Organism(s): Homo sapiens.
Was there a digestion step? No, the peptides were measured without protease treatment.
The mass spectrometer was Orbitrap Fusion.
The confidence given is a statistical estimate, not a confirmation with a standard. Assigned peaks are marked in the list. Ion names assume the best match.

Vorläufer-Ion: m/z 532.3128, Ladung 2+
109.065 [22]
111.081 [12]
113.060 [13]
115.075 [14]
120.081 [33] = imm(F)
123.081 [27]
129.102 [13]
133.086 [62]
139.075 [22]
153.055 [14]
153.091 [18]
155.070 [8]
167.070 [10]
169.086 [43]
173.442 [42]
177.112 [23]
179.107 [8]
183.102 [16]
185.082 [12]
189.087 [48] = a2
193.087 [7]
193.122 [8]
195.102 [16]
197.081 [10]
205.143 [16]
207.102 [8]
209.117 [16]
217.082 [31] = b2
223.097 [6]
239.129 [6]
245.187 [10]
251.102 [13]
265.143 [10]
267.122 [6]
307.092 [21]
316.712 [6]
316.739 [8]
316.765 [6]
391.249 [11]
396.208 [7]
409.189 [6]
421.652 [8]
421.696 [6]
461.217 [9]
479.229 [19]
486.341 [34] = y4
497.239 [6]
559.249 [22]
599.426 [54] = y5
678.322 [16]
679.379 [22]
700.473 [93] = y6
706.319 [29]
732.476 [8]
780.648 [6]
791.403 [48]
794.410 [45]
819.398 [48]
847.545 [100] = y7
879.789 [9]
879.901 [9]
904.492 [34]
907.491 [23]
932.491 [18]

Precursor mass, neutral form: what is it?
Take the m/z, subtract 1.00728, multiply what remains by 2, and you get 1062.611 Da.

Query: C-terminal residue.
V, that is, valine.

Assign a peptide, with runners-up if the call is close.
SEFTILRVV 99%
Probable second peptide in the scan: SEDARFLLI/2 at m/z 532.29, with y2 245.187, b5 559.249, b6 706.319, y6 732.476, b7 819.398, b8 932.491